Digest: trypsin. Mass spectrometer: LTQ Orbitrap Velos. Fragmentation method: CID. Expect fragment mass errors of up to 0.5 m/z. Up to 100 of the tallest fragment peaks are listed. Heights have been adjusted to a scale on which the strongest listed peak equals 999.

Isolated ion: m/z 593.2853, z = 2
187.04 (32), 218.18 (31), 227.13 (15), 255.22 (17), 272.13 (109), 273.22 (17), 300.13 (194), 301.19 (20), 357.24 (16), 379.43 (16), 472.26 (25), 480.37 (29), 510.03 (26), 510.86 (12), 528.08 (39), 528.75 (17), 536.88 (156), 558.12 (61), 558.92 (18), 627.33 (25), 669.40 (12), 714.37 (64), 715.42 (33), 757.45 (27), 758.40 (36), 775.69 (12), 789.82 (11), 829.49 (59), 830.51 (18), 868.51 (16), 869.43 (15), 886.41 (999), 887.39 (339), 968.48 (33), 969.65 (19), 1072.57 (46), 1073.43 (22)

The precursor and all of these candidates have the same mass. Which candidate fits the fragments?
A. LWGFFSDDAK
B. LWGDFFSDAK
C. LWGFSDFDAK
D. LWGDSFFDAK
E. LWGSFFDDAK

It is D, LWGDSFFDAK. A count of matched b and y ions gives 8 for A, 10 for B, 9 for C, 13 for D and 8 for E.

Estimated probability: 0.99
Peak annotations:
y2	218.18
a2	272.13
b2	300.13
b3	357.24
b4	472.26
y4	480.37
y9(2+)	536.88
y5	627.33
y6	714.37
y6 iso1	715.42
y7	829.49
y7 iso1	830.51
y8	886.41
y8 iso1	887.39
b8	968.48
b8 iso1	969.65
y9	1072.57
y9 iso1	1073.43